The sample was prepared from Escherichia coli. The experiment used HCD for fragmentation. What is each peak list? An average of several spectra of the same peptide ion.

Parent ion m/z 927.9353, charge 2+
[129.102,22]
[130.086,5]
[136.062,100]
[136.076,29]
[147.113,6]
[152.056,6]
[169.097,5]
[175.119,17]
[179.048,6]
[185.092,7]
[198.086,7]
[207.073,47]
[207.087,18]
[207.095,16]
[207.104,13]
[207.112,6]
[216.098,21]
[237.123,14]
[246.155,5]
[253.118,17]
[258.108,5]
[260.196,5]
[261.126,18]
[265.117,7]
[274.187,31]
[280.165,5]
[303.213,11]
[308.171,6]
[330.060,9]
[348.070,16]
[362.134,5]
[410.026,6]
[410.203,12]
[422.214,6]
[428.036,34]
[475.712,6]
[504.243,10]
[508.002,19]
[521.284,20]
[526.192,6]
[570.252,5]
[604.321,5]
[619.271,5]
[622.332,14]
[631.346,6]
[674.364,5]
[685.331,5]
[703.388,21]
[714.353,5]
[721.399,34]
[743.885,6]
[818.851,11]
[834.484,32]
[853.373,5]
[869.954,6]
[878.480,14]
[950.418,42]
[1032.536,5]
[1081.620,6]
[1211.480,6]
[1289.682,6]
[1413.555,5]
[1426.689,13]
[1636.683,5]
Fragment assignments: 136.08 = imm Y; 253.12 = y2; 308.17 = b3; 422.21 = b4; 521.28 = b5; 604.32 = b6-H2O; 622.33 = b6; 685.33 = b13-H2O^2+; 703.39 = b7-H2O; 721.40 = b7; 834.48 = b8; 1032.54 = b10-H3PO4; 1289.68 = b13-H3PO4
ID: LGHNVTVIS[+79.9663]ESGINTYA (0.55); or LGHNVTVISES[+79.9663]GINTYA (0.40); or LGHNVTVISESGINT[+79.9663]YA (0.05)
The fragments leave the site open.
From protein: Tryptophan biosynthesis protein TrpCF (trpC, P00909)